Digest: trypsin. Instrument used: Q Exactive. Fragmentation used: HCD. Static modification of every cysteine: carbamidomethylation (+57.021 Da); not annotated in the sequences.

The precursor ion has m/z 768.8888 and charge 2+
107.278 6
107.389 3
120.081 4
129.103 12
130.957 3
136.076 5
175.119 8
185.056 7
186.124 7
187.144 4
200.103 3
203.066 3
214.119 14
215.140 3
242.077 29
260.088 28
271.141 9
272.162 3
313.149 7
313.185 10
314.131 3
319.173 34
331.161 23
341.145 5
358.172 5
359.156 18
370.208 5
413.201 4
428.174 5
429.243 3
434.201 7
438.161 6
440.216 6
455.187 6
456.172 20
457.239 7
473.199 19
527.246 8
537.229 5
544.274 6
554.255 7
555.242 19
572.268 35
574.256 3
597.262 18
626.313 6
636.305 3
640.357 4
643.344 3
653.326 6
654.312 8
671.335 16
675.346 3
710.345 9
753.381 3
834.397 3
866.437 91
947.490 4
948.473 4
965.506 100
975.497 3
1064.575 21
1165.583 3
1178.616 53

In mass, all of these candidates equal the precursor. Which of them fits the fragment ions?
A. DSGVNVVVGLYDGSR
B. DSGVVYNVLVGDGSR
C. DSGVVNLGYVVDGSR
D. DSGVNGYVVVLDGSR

Answer: A
In terms of matched b and y ions, the counts are 15 for A, 9 for B, 9 for C and 9 for D.

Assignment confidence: 99%
Identified fragments: y1 at 175.119 | y3 at 319.173 | y4 at 434.201 | y5 at 597.262 | y6 at 710.345 | y8 at 866.437 | y9 at 965.506 | y10 at 1064.575 | y11 at 1178.616 | b2 at 203.066 | b3 at 260.088 | b4 at 359.156 | b5 at 473.199 | b6 at 572.268 | b7 at 671.335 | y9-H2O at 947.490 | y9-NH3 at 948.473 | b2-H2O at 185.056 | b3-H2O at 242.077 | b4-H2O at 341.145 | b5-H2O at 455.187 | b5-NH3 at 456.172 | b6-H2O at 554.255 | b6-NH3 at 555.242 | b7-H2O at 653.326 | b7-NH3 at 654.312 | b8-NH3 at 753.381 | a4 at 331.161 | a6 at 544.274 | a7 at 643.344 | int VN-CO at 186.124 | int VN at 214.119 | int GVN at 271.141 | int VNV at 313.185 | int SGVN at 358.172 | int GVNV at 370.208 | Imm-Y at 136.076